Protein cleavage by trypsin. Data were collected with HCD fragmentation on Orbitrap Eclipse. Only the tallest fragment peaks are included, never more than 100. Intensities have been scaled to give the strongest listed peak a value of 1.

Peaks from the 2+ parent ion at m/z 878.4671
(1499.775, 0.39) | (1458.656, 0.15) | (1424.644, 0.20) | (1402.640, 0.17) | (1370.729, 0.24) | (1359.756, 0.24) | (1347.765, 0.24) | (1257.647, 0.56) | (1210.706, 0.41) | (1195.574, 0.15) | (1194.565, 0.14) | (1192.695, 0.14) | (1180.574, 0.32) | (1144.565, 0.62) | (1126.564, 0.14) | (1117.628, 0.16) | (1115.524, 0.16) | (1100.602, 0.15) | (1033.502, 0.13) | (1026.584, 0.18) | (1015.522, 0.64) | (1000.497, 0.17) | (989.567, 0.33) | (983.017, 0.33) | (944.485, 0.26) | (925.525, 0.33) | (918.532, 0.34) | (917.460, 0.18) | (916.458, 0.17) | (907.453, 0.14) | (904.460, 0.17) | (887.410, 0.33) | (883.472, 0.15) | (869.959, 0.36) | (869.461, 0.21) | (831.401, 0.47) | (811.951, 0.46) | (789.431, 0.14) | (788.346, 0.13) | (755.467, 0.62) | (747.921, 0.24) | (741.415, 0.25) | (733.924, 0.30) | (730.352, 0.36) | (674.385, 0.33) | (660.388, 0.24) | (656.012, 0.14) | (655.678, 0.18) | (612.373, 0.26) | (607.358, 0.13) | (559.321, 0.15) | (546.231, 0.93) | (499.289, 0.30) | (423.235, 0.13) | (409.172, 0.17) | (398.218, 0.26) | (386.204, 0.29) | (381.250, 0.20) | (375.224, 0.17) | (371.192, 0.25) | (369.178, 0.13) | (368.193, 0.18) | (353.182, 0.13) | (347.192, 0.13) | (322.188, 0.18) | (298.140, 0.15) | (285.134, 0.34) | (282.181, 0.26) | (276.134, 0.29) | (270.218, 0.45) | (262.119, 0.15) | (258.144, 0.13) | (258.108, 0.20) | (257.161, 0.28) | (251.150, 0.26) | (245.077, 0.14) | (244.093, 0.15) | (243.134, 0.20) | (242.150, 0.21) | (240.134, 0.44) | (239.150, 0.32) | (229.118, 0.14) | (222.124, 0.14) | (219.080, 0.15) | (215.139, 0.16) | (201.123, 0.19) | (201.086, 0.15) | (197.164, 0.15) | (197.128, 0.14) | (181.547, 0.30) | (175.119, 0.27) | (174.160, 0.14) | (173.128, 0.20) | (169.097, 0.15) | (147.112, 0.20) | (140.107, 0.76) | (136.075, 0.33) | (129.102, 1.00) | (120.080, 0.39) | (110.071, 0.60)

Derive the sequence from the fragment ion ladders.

The precursor at m/z 878.4671 with charge 2+ has a neutral mass of 1754.920 Da.

y ions in order from the C-terminus, measured from water plus a proton (19.018):
y 409.172: +390.154 = a gap (residues unknown)
y 546.231: +137.059 = H
y 730.352: +184.121 = maybe A + L/I; order not shown
y 831.401: +101.049 = T
y 944.485: +113.084 = L/I
y 1015.522: +71.037 = A
y 1144.565: +129.043 = E
y 1257.647: +113.082 = L/I
y 1370.729: +113.082 = L/I
y 1499.775: +129.046 = E
Spacing between the final y ion and MH+: 256.15 = maybe K + Q; order not shown

Take a proton (1.007) as the start and read the b series from the N-terminus:
b2 257.161: +256.154 = maybe K + Q; order not shown
b3 386.204: +129.043 = E
b4 499.289: +113.085 = L/I
b5 612.373: +113.084 = L/I
b6 741.415: +129.042 = E
b 1026.584: +285.169 = a gap (residues unknown)
b 1210.706: +184.122 = maybe A + L/I; order not shown
b 1347.765: +137.059 = H
Difference between MH+ less water and the last b ion: 390.15 = a gap (residues unknown)

Reading, N- to C-terminus: (256.154 Da)ELLEALT(184.122 Da)H(390.154 Da) (unresolved stretches are given as masses). L stands for leucine or isoleucine, which have the same mass.

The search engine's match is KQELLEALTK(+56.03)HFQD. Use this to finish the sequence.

KQ weighs 256.154, for the gap of 256.154.
K(+56.03) weighs 184.121, for the gap of 184.122.
FQD weighs 390.154, for the gap of 390.154.
Total: 1754.920 Da calculated, 1754.920 Da from the precursor.

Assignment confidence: 0.90
Explained peaks:
- 110.07: imm(H)
- 120.08: imm(F)
- 197.13: LT-H2O internal
- 201.09: EA internal
- 215.14: LT internal
- 239.15: b2-H2O
- 240.13: b2-NH3
- 243.13: EL internal
- 244.09: y2-H2O
- 245.08: y2-NH3
- 257.16: b2
- 258.11: QE internal
- 276.13: FQ internal
- 285.13: HF internal
- 322.19: K(+56.03)H internal
- 353.18: QEL-H2O internal
- 368.19: b3-H2O
- 369.18: b3-NH3
- 371.19: QEL internal
- 386.20: b3
- 398.22: b7-NH3++
- 409.17: y3
- 423.24: TK(+56.03)H internal
- 499.29: b4
- 546.23: y4
- 612.37: b5
- 674.39: b11++
- 730.35: y5
- 741.42: b6
- 747.92: b12++
- 811.95: b13++
- 831.40: y6
- 869.46: prec-H2O++
- 869.96: prec-NH3++
- 944.49: y7
- 1015.52: y8
- 1026.58: b9
- 1126.56: y9-H2O
- 1144.57: y9
- 1192.70: b10-H2O
- 1210.71: b10
- 1257.65: y10
- 1347.77: b11
- 1370.73: y11
- 1499.78: y12